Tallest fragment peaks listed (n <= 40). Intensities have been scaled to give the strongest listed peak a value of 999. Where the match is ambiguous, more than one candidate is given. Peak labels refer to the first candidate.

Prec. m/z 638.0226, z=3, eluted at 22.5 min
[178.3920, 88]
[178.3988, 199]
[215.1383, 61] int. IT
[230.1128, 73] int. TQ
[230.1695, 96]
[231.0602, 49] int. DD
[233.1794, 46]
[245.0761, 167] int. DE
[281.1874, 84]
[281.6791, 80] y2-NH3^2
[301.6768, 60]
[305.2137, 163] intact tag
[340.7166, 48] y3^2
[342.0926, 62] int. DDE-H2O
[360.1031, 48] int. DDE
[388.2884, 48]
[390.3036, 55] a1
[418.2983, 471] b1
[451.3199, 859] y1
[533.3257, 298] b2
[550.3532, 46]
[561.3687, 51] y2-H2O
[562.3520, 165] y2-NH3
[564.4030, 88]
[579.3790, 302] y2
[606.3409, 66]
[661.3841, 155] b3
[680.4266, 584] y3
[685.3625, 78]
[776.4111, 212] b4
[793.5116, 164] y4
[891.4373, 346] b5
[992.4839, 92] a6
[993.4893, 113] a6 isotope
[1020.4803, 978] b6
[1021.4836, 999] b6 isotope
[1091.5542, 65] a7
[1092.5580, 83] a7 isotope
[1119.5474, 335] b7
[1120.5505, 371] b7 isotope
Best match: [TMTpro]-IDQDDEVITQK[TMTpro] (firm)
Molecular formula: C70[13C]14H140N16[15N]4O29
Calculated monoisotopic mass: 1911.0446 Da
Explained intensity: 89%
Bond coverage: 10 of 10
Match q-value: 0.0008
Organism: Saccharomyces cerevisiae
Measured neutral mass: 1911.046 Da
Stretches of unproven order: none

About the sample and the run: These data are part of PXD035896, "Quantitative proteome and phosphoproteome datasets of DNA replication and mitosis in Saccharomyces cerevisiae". Sample organism: Saccharomyces cerevisiae. The study profiles proteome and phosphoproteome changes during S-phase progression and mitotic arrest in budding yeast. Triplicate cultures were synchronized in G1 with alpha factor and released into fresh medium (harvested at 30 and 40 min, early and late S-phase) or into nocodazole (harvested at 90 min, mitotic arrest). Samples were multiplexed with TMT isobaric tags. Experimental condition: strain: W303; material: cells; genotype: wild type; medium: YEPD (yeast extract, peptone, glucose); method: TMT isobaric labelling. Proteins were proteolysed with trypsin. Frag. method: HCD.